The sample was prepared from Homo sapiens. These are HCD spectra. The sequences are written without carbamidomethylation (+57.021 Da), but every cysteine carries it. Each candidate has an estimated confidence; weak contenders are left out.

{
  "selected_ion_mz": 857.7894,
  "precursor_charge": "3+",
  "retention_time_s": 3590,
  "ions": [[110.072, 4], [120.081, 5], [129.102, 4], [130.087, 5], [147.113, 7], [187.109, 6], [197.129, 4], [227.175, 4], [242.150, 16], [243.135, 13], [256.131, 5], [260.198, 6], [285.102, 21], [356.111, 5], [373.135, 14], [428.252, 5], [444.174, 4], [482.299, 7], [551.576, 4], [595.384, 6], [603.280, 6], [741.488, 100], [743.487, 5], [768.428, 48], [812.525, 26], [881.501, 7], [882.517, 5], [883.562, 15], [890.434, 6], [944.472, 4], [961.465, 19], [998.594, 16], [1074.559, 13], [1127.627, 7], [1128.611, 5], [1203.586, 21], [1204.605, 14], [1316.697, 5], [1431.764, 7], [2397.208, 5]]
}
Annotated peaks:
120.081 → imm. F
129.102 → y_1-H2O
130.087 → y_1-NH3
147.113 → y_1
227.175 → int LL
242.150 → int IQ
243.135 → int LE
256.131 → b_3
260.198 → y_2
373.135 → int QED
444.174 → int QEDA
482.299 → int PGTLL
595.384 → int PGTLLI
603.280 → b_6
741.488 → y_7
812.525 → y_8
883.562 → y_9
890.434 → b_9
961.465 → b_10
998.594 → y_10
1074.559 → b_11
1127.627 → y_11
1203.586 → b_12
1316.697 → b_13
Peptide matches:
1. SPAFAESSLALEIQEDAAPGTLLIK, probability 0.99
PTMs: none | Mass error: -0.6 ppm | Cleavages seen: 14 of 24 | Observed mass: 2570.346 Da